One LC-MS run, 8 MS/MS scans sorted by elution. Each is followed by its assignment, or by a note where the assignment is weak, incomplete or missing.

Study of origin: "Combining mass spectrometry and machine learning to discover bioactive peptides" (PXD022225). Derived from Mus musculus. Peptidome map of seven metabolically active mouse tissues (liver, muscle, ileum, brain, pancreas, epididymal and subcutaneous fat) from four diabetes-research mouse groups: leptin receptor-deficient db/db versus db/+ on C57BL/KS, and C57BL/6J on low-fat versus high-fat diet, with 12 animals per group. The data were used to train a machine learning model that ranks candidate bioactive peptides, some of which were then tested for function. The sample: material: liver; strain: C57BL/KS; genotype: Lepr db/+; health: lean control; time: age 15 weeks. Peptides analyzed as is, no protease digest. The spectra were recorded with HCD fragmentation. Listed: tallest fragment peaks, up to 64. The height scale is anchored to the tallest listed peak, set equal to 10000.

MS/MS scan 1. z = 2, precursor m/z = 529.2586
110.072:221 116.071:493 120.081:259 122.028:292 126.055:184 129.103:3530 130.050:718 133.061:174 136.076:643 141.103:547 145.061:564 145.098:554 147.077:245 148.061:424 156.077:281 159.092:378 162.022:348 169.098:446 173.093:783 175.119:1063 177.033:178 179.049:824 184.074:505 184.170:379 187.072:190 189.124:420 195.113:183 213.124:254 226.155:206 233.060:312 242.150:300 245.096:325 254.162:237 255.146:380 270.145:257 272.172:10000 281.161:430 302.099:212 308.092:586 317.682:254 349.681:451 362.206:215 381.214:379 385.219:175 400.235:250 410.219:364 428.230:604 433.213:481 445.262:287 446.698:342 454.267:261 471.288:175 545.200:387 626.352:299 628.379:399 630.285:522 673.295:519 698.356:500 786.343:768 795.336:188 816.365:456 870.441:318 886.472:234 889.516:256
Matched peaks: y1 +R (175.119), y2 +P (272.172), y6 (630.285), y7 +W (816.365), b2 +[Acetyl]-AK (242.150), b3 +W (428.230), b7 (786.343), y2-H2O (254.162), y2-NH3 (255.146), b3-H2O (410.219), a3 (400.235), internal GE (187.072), internal EGD (302.099), W immonium (159.092)
Best candidate: [Acetyl]-AKWGEGDPR - low
Observed mass: 1056.503 Da

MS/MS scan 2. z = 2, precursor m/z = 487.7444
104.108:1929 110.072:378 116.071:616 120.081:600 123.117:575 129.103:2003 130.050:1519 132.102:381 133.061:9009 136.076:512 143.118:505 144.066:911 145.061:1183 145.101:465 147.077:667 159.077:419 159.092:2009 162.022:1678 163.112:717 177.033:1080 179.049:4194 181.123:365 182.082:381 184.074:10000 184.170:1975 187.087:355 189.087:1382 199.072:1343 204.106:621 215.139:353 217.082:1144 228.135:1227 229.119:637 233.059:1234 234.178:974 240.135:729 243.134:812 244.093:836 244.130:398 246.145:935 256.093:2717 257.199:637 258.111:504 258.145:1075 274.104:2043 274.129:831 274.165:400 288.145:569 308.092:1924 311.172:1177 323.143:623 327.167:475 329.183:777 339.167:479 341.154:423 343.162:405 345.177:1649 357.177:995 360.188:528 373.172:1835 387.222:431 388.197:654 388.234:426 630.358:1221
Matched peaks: y1 +N (133.061), y2 +L (246.145), y4 +GG (360.188), b2 +DT (217.082), b3 +G (274.104), b4 +V (373.172), y2-H2O (228.135), y2-NH3 (229.119), y4-NH3 (343.162), b2-H2O (199.072), b3-H2O (256.093), a2 (189.087), a4 (345.177), internal TGV-H2O (240.135), internal EGG (244.093), internal TGV (258.145), internal IEGG (357.177)
Best candidate: DTGVIEGGLN - very high
Modified residues: none
Observed mass: 973.474 Da

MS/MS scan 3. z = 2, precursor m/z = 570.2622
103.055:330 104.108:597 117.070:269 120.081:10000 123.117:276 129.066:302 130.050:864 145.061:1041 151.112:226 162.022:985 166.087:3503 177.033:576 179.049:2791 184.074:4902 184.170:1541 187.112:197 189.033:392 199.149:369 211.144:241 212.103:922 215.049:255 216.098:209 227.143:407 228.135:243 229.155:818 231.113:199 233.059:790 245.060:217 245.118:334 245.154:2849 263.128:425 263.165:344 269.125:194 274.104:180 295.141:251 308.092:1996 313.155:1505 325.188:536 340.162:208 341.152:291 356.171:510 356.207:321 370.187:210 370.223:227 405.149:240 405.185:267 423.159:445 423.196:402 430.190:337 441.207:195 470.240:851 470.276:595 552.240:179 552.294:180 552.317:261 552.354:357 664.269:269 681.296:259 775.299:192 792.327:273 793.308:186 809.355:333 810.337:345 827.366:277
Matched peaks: y1 +F (166.087), y2 +F (313.155), b2 +AG (129.066), b4 +PN (340.162), b5 +T (441.207), b9 (827.366), b5-H2O (423.196), b8-H2O (681.296), b9-H2O (809.355), b9-NH3 (810.337), internal GPN (269.125), F immonium (120.081)
Best candidate: AGPNTNGSQFF - moderate
Observed mass: 1138.510 Da

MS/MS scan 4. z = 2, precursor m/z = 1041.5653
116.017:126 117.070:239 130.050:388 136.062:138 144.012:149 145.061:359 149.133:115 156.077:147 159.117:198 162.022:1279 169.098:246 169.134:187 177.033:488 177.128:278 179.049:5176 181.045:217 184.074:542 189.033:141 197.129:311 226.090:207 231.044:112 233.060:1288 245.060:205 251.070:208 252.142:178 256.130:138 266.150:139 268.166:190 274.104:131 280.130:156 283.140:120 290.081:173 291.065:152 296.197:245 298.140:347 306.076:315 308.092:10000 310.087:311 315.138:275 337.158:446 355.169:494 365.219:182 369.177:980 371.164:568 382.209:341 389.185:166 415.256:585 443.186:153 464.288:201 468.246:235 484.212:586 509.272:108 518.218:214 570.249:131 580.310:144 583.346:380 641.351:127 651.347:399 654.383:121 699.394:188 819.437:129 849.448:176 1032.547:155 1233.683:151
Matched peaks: y4 (415.256), y6 +PA (583.346), y7 +A (654.383), y14 (1233.683), b3 +[Acetyl]-ASP (298.140), b4 +A (369.177), b5 +V (468.246), b9 (849.448), b3-H2O (280.130)
Best candidate: [Acetyl]-ASPAVPANVPPATAAAAPAPVVT - high
Modified residues: acetylation on the N-terminus
Observed mass: 2081.116 Da

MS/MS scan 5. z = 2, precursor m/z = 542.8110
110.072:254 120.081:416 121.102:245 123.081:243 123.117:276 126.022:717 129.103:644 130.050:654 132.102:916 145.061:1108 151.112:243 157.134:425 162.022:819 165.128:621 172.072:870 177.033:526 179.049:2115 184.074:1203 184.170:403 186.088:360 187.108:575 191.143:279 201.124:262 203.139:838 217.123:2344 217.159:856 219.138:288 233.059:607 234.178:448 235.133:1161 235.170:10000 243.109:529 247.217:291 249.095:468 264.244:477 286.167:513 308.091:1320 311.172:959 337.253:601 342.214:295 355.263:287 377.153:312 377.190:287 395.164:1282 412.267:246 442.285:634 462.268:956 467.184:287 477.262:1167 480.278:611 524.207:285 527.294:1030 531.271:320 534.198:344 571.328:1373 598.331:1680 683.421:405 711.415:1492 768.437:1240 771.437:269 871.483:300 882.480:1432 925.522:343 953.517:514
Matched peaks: y1 +I (132.102), y2 +A (203.139), y9 (871.483), b4 (412.267), b5 +D (527.294), b6 +A (598.331), b7 +L (711.415), b8 +G (768.437), b9 +N (882.480), b10 +A (953.517), b10++ (477.262), a7 (683.421), a10 (925.522), internal GNA (243.109)
Best candidate: GRVVDALGNAI - very high
Modified residues: none
Observed mass: 1083.607 Da

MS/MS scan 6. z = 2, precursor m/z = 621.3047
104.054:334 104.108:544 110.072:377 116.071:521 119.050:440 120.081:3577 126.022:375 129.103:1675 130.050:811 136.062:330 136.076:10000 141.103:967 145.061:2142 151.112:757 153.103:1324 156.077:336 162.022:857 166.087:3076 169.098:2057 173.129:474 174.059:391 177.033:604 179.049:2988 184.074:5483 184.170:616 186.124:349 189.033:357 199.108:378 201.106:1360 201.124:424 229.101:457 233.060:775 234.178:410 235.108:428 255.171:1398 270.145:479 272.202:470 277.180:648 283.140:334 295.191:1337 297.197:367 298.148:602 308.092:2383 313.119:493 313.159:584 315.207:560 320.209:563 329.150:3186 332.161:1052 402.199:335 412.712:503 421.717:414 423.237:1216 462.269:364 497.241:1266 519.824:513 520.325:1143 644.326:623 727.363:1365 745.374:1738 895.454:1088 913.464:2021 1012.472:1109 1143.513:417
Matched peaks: y1 +F (166.087), y2 +Y (329.150), y4 +PA (497.241), b4 (402.199), b6 +EL (644.326), b7 +T (745.374), b8++ +P (421.717), b9 +A (913.464), b3-H2O (283.140), b7-H2O (727.363), b8-H2O++ (412.712), b9-H2O (895.454), a2 (145.061), internal PA-CO (141.103), internal PA (169.098), internal GK (186.124), internal TP (199.108), internal AY (235.108), internal TPA (270.145), internal PAY (332.161), F immonium (120.081), Y immonium (136.076)
Best candidate: DGKTELTPAYF - high
Modified residues: none
Observed mass: 1240.595 Da

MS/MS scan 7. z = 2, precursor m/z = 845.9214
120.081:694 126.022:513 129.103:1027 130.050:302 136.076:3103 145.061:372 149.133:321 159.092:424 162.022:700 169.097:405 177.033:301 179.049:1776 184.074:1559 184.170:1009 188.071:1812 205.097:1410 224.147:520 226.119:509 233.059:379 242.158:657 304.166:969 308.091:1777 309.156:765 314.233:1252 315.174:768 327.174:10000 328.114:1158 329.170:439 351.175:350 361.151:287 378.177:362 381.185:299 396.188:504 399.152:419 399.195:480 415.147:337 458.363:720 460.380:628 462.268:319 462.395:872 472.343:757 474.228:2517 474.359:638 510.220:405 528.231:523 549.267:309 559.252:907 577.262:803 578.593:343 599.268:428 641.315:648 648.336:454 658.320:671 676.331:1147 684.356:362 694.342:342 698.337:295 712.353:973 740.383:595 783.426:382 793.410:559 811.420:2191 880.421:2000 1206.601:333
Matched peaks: y1 +W (205.097), y2 +V (304.166), y8 (880.421), b2 +AP (169.097), b4 +DD (399.152), b6 +SL (599.268), b7 +L (712.353), b8 +V (811.420), b7-H2O (694.342), b8-H2O (793.410), b13-H2O (1206.601), a7 (684.356), a8 (783.426), internal PAG (226.119), internal PDD (328.114), internal PDDS (415.147), internal PDDSL (528.231), internal PAGTSY (577.262), internal PDDSLL (641.315), Y immonium (136.076), W immonium (159.092)
Best candidate: APDDSLLVPAGTSYVW - high
Modified residues: none
Observed mass: 1689.828 Da

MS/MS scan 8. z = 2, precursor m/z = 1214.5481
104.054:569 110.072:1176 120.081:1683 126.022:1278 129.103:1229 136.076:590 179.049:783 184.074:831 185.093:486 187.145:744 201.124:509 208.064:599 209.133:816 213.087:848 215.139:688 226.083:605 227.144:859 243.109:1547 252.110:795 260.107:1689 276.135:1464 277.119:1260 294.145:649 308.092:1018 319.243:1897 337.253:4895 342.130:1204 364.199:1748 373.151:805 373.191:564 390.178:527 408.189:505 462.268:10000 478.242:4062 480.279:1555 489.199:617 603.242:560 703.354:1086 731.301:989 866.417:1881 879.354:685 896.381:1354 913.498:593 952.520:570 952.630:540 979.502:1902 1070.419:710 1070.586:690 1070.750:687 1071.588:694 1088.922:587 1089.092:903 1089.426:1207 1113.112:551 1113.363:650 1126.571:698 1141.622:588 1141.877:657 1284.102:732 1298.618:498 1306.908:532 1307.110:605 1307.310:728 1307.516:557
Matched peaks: y2 +QF (294.145), y3 +N (408.189), y7 (896.381), b3 +[Acetyl]-ALH (364.199), b4 +N (478.242), b6 +PQ (703.354), b7 +Y (866.417), b8 +I (979.502), b9 +F (1126.571), b11 +GD (1298.618), y2-H2O (276.135), y2-NH3 (277.119), y3-H2O (390.178), y7-NH3 (879.354), internal PDE (342.130), internal PDEF (489.199), internal PDEFN (603.242), internal PDEFNQ (731.301), H immonium (110.072), F immonium (120.081), Y immonium (136.076)
Best candidate: [Acetyl]-ALHNPQYIFGDFSPDEFNQF - very high
Modified residues: acetylation on the N-terminus
Observed mass: 2427.082 Da